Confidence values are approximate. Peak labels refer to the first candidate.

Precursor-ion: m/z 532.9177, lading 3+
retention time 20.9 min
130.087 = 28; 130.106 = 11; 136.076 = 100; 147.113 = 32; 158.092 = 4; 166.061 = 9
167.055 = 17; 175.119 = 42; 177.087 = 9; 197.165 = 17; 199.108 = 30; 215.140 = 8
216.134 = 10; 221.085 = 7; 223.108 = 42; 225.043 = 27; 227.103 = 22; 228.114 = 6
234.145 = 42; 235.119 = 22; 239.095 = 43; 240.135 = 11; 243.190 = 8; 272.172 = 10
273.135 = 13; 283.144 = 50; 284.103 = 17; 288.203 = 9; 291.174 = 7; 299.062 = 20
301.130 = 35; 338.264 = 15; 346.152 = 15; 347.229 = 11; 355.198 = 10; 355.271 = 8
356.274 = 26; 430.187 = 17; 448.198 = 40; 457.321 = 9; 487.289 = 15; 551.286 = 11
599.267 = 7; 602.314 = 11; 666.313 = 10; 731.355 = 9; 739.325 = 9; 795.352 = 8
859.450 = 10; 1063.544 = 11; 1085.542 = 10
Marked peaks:
mz,ion
147.113,y1
234.145,y2
347.229,y3
551.286,y5
666.313,y6
795.352,y7
448.198,b3
130.087,y1-NH3
216.134,y2-H2O
487.289,y5-CH4SO
602.314,y6-CH4SO
731.355,y7-CH4SO
859.450,y8-CH4SO
1085.542,y10-CH4SO
430.187,b3-H2O
283.144,a2
355.198,int PEK
599.267,int PEKED
136.076,Y immonium
Leading candidate: FYHPEKEDGM[+15.9949]LSK (99%)
Modified residues: oxidation on M10
Molecular formula: C71H105N17O23S
Calculated mass: 1595.7290 Da
Protein: Complement C3 (C3, A0A9L0RG95)
Position in protein: 1565-1577
Neutral mass: 1595.731 Da
Stretches of unproven order: F1-H3, P4-K6, G9-M10

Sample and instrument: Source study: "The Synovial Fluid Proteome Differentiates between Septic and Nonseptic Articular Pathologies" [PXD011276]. Biological source: Equus caballus. Sample details: material: synovial fluid; health: healthy; collection: post mortem, abattoir; extract: ProteoMiner low-abundance protein enrichment, on-bead tryptic digest. Peptides were produced with trypsin as the protease. Mass spectrometer used: Q Exactive.